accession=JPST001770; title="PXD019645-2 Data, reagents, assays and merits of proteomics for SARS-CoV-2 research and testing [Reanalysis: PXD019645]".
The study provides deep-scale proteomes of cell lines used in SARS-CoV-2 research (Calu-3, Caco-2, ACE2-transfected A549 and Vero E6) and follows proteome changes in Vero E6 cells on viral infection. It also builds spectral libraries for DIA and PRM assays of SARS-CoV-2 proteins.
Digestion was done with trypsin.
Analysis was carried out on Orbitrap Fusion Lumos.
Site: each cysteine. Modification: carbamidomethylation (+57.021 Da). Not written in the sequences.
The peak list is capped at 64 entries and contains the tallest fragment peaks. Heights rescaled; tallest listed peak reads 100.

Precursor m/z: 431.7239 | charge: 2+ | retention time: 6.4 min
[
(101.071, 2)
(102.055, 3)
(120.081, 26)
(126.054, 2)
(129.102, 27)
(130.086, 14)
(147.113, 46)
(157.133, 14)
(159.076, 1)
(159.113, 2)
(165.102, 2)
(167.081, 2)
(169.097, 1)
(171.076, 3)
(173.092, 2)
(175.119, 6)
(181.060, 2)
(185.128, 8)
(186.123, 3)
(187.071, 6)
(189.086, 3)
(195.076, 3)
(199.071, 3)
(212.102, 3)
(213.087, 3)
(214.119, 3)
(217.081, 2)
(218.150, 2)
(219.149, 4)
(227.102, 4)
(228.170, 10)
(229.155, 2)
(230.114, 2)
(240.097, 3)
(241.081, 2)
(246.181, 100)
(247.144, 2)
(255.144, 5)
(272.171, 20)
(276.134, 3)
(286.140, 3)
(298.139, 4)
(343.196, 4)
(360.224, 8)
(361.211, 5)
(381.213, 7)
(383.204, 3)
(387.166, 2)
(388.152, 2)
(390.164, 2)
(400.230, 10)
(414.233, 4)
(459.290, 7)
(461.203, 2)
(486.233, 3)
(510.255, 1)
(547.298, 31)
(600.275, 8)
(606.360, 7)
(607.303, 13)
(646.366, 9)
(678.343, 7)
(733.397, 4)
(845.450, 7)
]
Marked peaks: 175.119 y(1); 272.171 y(2); 400.230 y(3); 547.298 y(4); 646.366 y(5); 733.397 y(6); 217.081 b(2); 255.144 y(2)-NH3; 383.204 y(3)-NH3; 199.071 b(2)-H2O; 298.139 b(3)-H2O; 102.055 a(1); 189.086 a(2); 101.071 imm. Q; 120.081 imm. F
Suggested sequence: ESVFQPR
Confidence: 99%
Monoisotopic mass: 861.4345 Da | Precursor error: -1.4 ppm | Order taken from the database: none